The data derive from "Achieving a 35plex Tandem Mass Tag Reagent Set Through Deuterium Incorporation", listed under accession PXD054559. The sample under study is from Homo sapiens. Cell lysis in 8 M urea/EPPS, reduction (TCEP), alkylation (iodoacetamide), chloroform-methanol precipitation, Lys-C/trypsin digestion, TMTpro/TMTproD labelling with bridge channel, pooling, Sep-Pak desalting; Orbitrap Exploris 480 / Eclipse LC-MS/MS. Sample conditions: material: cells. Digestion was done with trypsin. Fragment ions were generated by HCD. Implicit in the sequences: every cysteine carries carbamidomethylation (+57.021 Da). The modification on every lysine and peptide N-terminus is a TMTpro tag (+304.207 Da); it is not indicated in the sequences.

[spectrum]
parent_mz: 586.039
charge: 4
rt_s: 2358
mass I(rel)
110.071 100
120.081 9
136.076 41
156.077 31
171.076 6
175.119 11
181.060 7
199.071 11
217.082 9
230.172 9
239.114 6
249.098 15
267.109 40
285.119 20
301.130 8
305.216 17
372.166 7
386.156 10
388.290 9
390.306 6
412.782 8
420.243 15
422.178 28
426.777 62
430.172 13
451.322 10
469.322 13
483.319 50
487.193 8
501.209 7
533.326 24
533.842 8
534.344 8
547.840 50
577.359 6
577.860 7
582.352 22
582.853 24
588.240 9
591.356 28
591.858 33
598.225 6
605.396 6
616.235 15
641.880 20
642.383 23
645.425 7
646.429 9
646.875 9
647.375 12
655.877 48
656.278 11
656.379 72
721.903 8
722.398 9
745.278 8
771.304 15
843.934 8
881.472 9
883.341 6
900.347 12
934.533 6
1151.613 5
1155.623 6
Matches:
1. DKLESEMEDAYHEH (secure)
Monoisotopic mass: 2340.1189 Da
Backbone bonds with an ion: 12 of 13
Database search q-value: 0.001
From protein: Splicing factor, proline- and glutamine-rich (SFPQ, P23246)
Termini: one end was not made by the enzyme
Residues whose order the peaks leave open: A10-Y11
Matched peaks: 156.077 [y1 +H], 285.119 [y2 +E], 422.178 [y3 +H], 656.278 [y5 +AY], 771.304 [y6 +D], 386.156 [y6^2], 900.347 [y7 +E], 420.243 [b1 +D], 426.777 [b2^2 +K], 483.319 [b3^2 +L], 547.840 [b4^2 +E], 591.356 [b5^2 +S], 655.877 [b6^2 +E], 267.109 [y2-H2O], 582.352 [b5-H2O^2], 646.875 [b6-H2O^2], 199.071 [internal-ES-H2O], 217.082 [internal-ES], 301.130 [internal-YH], 372.166 [internal-AYH], 430.172 [internal-YHE], 487.193 [internal-DAYH], 501.209 [internal-AYHE], 110.071 [immonium H], 136.076 [immonium Y], 305.216 [tag ion], 582.853 [b5-H2O^2 M+1], 591.858 [b5^2 M+1], 647.375 [b6-H2O^2 M+1], 656.379 [b6^2 M+1]